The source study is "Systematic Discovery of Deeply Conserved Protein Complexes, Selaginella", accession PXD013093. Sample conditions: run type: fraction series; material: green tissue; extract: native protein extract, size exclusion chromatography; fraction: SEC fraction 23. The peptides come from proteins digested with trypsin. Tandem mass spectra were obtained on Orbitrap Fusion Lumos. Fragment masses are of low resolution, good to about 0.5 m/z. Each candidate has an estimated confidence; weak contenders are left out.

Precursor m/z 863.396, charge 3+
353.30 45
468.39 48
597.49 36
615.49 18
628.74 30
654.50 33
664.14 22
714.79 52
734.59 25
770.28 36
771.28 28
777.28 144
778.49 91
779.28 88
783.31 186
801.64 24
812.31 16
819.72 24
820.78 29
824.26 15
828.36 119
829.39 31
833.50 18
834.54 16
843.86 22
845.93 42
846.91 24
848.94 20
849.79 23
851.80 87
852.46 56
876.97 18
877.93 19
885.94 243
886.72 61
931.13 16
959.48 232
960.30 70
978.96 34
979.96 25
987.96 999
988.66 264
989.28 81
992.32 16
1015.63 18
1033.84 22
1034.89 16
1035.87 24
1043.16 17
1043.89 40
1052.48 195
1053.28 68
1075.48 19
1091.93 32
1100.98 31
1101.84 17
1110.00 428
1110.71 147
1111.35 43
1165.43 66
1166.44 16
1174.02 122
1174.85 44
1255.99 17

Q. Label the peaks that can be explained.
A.
| m/z | ion |
|---|---|
| 664.14 | y12++ |
| 828.36 | y15++ +VQT |
| 1052.48 | y19++ |
| 1110.00 | y20++ +D |
| 1174.02 | y21++ +Q |
| 777.28 | b14++ |

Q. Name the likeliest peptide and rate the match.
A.
1. ELQDEGFDVQTAGYGLMSTYHAR - 99%

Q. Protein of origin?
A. Acetylornithine deacetylase (SELMODRAFT_106336, D8S173), residues 388 to 410; it is shared, with other genes numbering 1.

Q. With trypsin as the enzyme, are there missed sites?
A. None were missed.

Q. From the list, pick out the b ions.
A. b14.

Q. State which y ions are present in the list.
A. y12, y15, y19, y20 and y21.